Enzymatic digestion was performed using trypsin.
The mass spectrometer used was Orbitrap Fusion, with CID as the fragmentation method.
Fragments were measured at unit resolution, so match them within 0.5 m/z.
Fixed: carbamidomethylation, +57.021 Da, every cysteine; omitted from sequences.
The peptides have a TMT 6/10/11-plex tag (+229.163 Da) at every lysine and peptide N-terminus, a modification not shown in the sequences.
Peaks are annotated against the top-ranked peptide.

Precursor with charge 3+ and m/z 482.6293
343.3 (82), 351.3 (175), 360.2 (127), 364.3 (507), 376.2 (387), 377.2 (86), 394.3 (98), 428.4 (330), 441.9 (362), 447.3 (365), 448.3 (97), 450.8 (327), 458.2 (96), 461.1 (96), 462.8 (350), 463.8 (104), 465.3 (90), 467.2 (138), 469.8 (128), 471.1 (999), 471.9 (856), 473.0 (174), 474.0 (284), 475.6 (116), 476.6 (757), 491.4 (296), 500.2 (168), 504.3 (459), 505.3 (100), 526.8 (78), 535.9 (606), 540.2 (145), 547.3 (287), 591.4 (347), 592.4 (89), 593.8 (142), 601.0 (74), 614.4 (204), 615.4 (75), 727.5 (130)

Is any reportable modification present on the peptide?
Negative.

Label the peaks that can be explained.
376.2 y1 +K
447.3 y2 +A
504.3 y3 +G
591.4 y4 +S
360.2 y5 2+ +Q
614.4 b4
727.5 b5 +L
364.3 b5 2+
428.4 b6 2+ +Q
535.9 b9 2+ +SGA
462.8 b7-H2O 2+
526.8 b9-H2O 2+
476.6 parent-H2O 3+
377.2 y1 13C
448.3 y2 13C
505.3 y3 13C
592.4 y4 13C
615.4 b4 13C

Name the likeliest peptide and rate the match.
#1 SPSLLQSGAK (prob. 99%)

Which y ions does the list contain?
y1, y2, y3, y4 and y5.

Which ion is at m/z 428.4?
At m/z 428.4 the ion is b6 2+, which denotes the first 6 residues (SPSLLQ), charge 2+.

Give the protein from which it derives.
Myb-binding protein 1A (MYBBP1A, Q9BQG0), residues 1308 to 1317.

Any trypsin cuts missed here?
No.